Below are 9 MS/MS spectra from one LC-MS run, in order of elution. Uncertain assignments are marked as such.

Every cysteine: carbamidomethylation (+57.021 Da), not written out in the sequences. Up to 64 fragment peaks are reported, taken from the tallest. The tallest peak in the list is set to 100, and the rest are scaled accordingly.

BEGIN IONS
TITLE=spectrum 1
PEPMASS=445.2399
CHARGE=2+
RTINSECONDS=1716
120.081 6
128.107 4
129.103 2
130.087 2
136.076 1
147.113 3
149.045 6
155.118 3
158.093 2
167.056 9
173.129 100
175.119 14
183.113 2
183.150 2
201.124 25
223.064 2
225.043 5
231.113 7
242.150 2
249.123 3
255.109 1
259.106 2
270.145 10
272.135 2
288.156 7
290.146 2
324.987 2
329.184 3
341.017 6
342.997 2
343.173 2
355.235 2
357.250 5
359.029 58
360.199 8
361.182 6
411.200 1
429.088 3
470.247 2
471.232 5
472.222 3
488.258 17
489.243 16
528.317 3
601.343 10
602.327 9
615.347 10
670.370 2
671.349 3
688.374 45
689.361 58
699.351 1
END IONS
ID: SLSLQAN(deam)R (fair); alternatively SLSLQ(deam)ANR (speculative)
Same sequence; the site is what is uncertain.
From protein: Nyctalopin (NYX, Q9GZU5)
Residues: 205-212
Peak annotations (best match):
y1-NH3: 158.09
a2: 173.13
y1: 175.12
b2-H2O: 183.11
b2: 201.12
int LQ: 242.15
b3-H2O: 270.15
y2-H2O: 272.14
b3: 288.16
y2: 290.15
int SLQ: 329.18
y3-H2O: 343.17
y3: 361.18
y4-H2O: 471.23
y4: 489.24
y5: 602.33
y6-H2O: 671.35
y6: 689.36

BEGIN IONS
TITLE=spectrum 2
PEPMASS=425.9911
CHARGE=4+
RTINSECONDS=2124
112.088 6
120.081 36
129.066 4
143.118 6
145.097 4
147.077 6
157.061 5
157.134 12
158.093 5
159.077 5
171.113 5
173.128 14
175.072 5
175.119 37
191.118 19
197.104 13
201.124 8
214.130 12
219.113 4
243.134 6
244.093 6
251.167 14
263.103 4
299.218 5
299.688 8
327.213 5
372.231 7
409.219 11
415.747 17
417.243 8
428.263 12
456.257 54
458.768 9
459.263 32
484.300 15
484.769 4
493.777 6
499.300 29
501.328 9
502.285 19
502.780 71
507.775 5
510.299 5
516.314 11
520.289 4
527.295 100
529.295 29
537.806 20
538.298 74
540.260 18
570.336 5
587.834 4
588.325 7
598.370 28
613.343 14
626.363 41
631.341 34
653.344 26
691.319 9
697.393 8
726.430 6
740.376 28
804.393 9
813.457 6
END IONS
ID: GRIEAVASSSLQ(deam)GLRR (firm)
Chemical formula: C70H125N25O24
Error: +1.4 ppm
Cleavages seen: 11 of 15
From protein: Nyctalopin (NYX, Q9GZU5)
Residues: 187-202
Residues the ladder does not order: G1-R2, L11-Q12, G13-R15
Peak annotations:
immonium R-NH3: 112.09
int AV-CO: 143.12
int SS-CO: 147.08
int SS-H2O: 157.06
y1-NH3: 158.09
int AS: 159.08
int AV: 171.11
int SL-CO: 173.13
int SS: 175.07
y1: 175.12
b2-NH3: 197.10
int SL: 201.12
b2: 214.13
int IE: 243.13
y4^2: 251.17
a3: 299.22
b3: 327.21
y6^2: 372.23
y7^2: 415.75
a4: 428.26
b4: 456.26
y8^2: 459.26
y4-NH3: 484.30
y9-H2O^2: 493.78
a5: 499.30
y4: 501.33
y9^2: 502.78
b5: 527.30
y10-H2O^2: 529.30
y10^2: 538.30
y11^2: 587.83
a6: 598.37
y5-NH3: 613.34
b6: 626.36
y6-NH3: 726.43
y7-NH3: 813.46

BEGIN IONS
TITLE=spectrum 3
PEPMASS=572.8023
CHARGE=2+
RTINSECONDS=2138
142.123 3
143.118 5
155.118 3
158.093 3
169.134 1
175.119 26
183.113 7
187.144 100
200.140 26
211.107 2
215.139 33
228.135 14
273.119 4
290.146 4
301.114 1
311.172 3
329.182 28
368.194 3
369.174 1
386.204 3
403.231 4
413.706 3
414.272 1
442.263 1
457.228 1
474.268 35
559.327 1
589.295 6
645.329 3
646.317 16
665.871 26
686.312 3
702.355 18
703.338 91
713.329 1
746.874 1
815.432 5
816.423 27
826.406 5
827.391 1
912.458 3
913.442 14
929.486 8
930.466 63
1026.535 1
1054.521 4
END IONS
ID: TLNLGGN(deam)ALDR (firm)
Chemical formula: C47H81N15O18
Error: +1.4 ppm
Cleavages seen: 9 of 10
From protein: Nyctalopin (NYX, Q9GZU5)
Residues: 253-263
Residues the ladder does not order: T1-L2
Peak annotations:
y1-NH3: 158.09
y1: 175.12
a2: 187.14
int LN-CO: 200.14
b2: 215.14
int LN: 228.14
y2-NH3: 273.12
y2: 290.15
int GGN(deam)A: 301.11
b3-H2O: 311.17
b3: 329.18
y3-NH3: 386.20
y3: 403.23
a4: 414.27
b4: 442.26
y9-NH3^2: 457.23
y4: 474.27
y5: 589.30
y6: 646.32
y7-NH3: 686.31
y7: 703.34
y8: 816.42
y9-H2O: 912.46
y9-NH3: 913.44
y9: 930.47

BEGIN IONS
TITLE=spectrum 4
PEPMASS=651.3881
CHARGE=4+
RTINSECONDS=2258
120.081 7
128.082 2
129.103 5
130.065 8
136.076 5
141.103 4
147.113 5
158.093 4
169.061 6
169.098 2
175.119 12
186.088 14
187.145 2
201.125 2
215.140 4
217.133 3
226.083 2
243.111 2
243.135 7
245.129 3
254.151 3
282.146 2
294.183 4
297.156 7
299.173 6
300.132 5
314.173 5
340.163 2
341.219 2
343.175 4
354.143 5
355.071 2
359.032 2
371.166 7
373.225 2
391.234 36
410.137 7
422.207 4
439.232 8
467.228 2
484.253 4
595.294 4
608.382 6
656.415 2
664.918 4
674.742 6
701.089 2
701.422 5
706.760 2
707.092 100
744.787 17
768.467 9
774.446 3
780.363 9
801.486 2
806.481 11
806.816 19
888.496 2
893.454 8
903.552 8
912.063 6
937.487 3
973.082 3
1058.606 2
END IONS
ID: GQNALPAQPAGLRPPKPPRPASLLR (good)
Chemical formula: C116H196N38O30
Error: +9.7 ppm
Cleavages seen: 9 of 24
From protein: DnaJ homolog subfamily B member 6 (DNAJB6, O75190)
Residues: 246-270
Residues the ladder does not order: G1-Q2, A7-Q8, P9-R13, P14-R19, P20-L24
Peak annotations:
int PA-CO: 141.10
a2: 158.09
b2-NH3: 169.06
int PA: 169.10
y1: 175.12
b2: 186.09
int SL: 201.13
int QN: 243.11
int PAQ: 297.16
int NAL: 299.17
b3: 300.13
a4: 343.18
b4-NH3: 354.14
b4: 371.17
b5-NH3: 467.23
b5: 484.25
y17^3: 608.38
y6: 656.42
y12^2: 664.92
y19^3: 674.74
y20^3: 707.09
y21^3: 744.79
y22^3: 768.47
y23^3: 806.48
y23^3 isotope: 806.82
y17-NH3^2: 903.55
y17^2: 912.06

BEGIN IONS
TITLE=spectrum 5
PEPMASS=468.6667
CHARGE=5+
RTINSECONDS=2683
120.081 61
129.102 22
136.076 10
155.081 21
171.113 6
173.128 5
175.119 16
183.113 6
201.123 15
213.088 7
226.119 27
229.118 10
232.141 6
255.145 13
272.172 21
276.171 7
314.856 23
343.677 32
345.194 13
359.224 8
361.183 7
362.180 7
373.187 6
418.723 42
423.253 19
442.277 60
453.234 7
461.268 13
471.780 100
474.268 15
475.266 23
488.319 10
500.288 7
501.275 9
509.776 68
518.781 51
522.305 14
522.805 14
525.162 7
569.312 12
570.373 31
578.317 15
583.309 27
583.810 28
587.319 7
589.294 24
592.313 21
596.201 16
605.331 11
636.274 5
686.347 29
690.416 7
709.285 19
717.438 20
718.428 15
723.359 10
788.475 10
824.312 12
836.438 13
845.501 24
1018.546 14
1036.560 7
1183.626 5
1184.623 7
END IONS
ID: LSLRHNN(deam)LSFITPGAFKGLPR (tentative); alternatively LSLRHN(deam)NLSFITPGAFKGLPR (speculative)
Same sequence; the site is what is uncertain.
From protein: Nyctalopin (NYX, Q9GZU5)
Residues: 86-106
Peak annotations (best match):
immonium F: 120.08
int PG: 155.08
int GL: 171.11
a2: 173.13
y1: 175.12
b2-H2O: 183.11
b2: 201.12
int PGA: 226.12
int N(deam)L: 229.12
y2-NH3: 255.15
y2: 272.17
int FK: 276.17
y9^3: 314.86
y6^2: 359.22
int PGAF: 373.19
b7^2: 418.72
y8^2: 423.25
y4: 442.28
y9^2: 471.78
b8^2: 475.27
b9-H2O^2: 509.78
b9^2: 518.78
y10^2: 522.31
y10^2 isotope: 522.81
y5: 570.37
y16^3: 578.32
b10-H2O^2: 583.31
b10-H2O^2 isotope: 583.81
b10^2: 592.31
y6: 717.44
y7: 788.48
b7: 836.44
y8: 845.50
b9-H2O: 1018.55
b9: 1036.56
b10: 1183.63
b10 isotope: 1184.62

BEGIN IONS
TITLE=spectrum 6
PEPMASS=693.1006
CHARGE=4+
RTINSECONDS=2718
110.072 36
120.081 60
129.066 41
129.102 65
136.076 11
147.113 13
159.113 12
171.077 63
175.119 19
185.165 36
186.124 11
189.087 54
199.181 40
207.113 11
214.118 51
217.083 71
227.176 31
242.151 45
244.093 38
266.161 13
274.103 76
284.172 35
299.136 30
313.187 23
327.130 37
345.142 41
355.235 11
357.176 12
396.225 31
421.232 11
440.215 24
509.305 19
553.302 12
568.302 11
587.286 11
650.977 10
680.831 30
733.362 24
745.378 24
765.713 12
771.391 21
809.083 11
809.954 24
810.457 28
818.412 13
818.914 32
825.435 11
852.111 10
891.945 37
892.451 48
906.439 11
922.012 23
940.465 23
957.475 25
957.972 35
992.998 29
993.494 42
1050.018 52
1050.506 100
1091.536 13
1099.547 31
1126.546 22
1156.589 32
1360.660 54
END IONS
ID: TDGALLVNAMFFKPHWDEKFHHK as its M+1 isotope (good)
Chemical formula: C130H186N34O32S
Cleavages seen: 17 of 22
From protein: Serpin H1 (SERPINH1, P50454)
Residues: 195-217
Residues the ladder does not order: T1-D2, F12-K13, P14-H15, E18-K19
Peak annotations:
immonium H: 110.07
immonium F: 120.08
int GA: 129.07
y1-H2O: 129.10
y1: 147.11
int VN-CO: 186.12
a2: 189.09
int LL-CO: 199.18
int VN: 214.12
b2: 217.08
int LL: 227.18
int GAL: 242.15
int DGA: 244.09
y2-H2O: 266.16
b3: 274.10
y2: 284.17
b4-H2O: 327.13
b4: 345.14
int GALL: 355.24
int DGAL: 357.18
y3: 421.23
b5-H2O: 440.22
b6-H2O: 553.30
y4: 568.30
y10^2: 680.83
y17^3: 733.36
y12^2: 818.41
y12^2 isotope: 818.91
y6: 825.44
y13^2: 891.95
y13^2 isotope: 892.45
b16-NH3^2: 906.44
y7: 940.47
y14^2: 957.48
y14^2 isotope: 957.97
y15^2: 993.00
y15^2 isotope: 993.49
y16^2: 1050.02
y17^2: 1099.55
y8: 1126.55
y10: 1360.66

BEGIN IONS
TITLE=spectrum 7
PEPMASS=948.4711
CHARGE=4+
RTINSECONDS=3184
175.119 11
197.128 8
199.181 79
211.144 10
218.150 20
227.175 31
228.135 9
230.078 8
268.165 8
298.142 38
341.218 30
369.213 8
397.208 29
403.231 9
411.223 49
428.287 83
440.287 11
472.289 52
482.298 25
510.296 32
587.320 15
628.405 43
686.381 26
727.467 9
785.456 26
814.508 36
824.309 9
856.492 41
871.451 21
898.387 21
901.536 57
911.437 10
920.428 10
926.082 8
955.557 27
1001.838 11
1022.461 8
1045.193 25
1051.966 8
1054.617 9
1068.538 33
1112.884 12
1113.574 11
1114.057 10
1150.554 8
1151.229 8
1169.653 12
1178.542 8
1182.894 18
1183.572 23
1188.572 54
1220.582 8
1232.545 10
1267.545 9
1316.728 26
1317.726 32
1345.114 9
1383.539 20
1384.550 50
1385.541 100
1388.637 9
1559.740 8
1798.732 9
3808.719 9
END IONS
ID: LLDNMAEFFRPTEQDLQHGNSMNSLSSVSLPLAK as its M+1 isotope (good)
Chemical formula: C164H261N45O54S2
Cleavages seen: 13 of 33
From protein: Peroxisomal biogenesis factor 3 (PEX3, P56589)
Residues: 291-324
Residues the ladder does not order: D3-M5, A6-E7, F8-E13, Q14-Q17, H18-N23, S29-L30, P31-L32, A33-K34
Peak annotations:
a2: 199.18
y2: 218.15
b2: 227.18
y4: 428.29
y6: 628.41
y7: 727.47
y8: 814.51
y17^2: 871.45
y9: 901.54
b24^3: 926.08
y27^3: 1001.84
y29^3: 1068.54
y21^2: 1113.57
y32^3: 1188.57
b10-NH3: 1220.58
b23^2: 1345.11
b24^2: 1388.64

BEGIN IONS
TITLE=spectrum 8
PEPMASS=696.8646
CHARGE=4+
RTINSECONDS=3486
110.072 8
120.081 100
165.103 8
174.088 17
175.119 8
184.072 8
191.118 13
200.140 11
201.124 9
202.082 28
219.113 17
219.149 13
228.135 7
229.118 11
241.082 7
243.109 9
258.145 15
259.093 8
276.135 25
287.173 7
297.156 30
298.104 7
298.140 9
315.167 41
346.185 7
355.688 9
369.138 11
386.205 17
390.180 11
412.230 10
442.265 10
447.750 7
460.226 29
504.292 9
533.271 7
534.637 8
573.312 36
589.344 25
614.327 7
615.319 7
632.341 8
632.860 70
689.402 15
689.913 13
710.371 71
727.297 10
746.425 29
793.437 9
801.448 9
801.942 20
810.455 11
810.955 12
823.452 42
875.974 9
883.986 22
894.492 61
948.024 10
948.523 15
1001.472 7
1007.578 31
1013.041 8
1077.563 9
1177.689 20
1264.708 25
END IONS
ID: NSIAFVEEGAFQNLSGLLALHLNGNR (firm)
Chemical formula: C123H194N36O38
Error: -2.2 ppm
Cleavages seen: 20 of 25
From protein: Nyctalopin (NYX, Q9GZU5)
Residues: 283-308
Residues the ladder does not order: N1-S2, G9-A10, G16-L17, G24-N25
Peak annotations:
immonium H: 110.07
immonium F: 120.08
a2: 174.09
y1: 175.12
b2-H2O: 184.07
int AF-CO: 191.12
int NL-CO: 200.14
int SI: 201.12
b2: 202.08
int AF: 219.11
int NL: 228.14
int VE: 229.12
int EE-H2O: 241.08
int QN: 243.11
int LSG: 258.15
int EE: 259.09
int FQ: 276.14
a3: 287.17
b3-H2O: 297.16
b3-NH3: 298.14
b3: 315.17
y3: 346.19
y6^2: 355.69
b4: 386.21
int FQN: 390.18
y7^2: 412.23
y8^2: 447.75
y4: 460.23
y9^2: 504.29
b5: 533.27
y5: 573.31
y11^2: 589.34
b6-H2O: 614.33
b6-NH3: 615.32
b6: 632.34
y12^2: 632.86
y13^2: 689.40
y6: 710.37
y14^2: 746.43
y15-H2O^2: 801.45
y15-NH3^2: 801.94
y15^2: 810.46
y15^2 isotope: 810.96
y7: 823.45
y16^2: 883.99
y8: 894.49
y18^2: 948.02
y18^2 isotope: 948.52
y9: 1007.58
y11: 1177.69
y12: 1264.71

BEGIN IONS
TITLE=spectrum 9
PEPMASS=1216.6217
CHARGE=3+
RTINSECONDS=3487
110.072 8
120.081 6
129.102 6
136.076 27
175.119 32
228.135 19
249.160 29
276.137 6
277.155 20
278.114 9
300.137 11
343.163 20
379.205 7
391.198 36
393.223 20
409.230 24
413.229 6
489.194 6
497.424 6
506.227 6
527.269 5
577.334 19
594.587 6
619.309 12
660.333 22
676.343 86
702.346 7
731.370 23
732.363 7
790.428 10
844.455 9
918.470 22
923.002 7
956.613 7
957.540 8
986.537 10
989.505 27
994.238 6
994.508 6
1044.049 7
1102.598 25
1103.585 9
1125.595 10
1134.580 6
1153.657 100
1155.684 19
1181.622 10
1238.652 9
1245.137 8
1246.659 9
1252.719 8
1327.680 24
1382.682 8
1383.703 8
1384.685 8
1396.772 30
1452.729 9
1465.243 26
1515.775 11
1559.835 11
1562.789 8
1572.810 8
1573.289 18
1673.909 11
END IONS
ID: LYNLDVFQYELYNPMALYGSVPVLLAHNPHR as its M+1 isotope (good)
Chemical formula: C171H252N42O45S
Cleavages seen: 18 of 30
From protein: Neutral alpha-glucosidase AB (GANAB, Q14697)
Residues: 279-309
Residues the ladder does not order: L1-Y2, L4-D5, F7-Q8, Y9-E10, L11-N13, P14-L17, G19-S20, P22-V23, P29-H30
Peak annotations:
immonium H: 110.07
immonium F: 120.08
immonium Y: 136.08
y1: 175.12
int NL: 228.14
a2: 249.16
int FQ: 276.14
b2: 277.16
int YN: 278.11
int PMA: 300.14
int NLD: 343.16
b3: 391.20
y3: 409.23
int YNLD: 506.23
y10^2: 577.33
b5: 619.31
y5: 660.33
y6: 731.37
y7: 844.46
y8: 957.54
y18^2: 986.54
y10: 1153.66
y21^2: 1181.62
y11: 1252.72
y23^2: 1327.68
y13: 1396.77
y25^2: 1465.24
y14: 1559.84
b27^2: 1562.79

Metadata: The sample analysed here came from Homo sapiens. Proteins were cut into peptides with trypsin. Fragmentation used: HCD.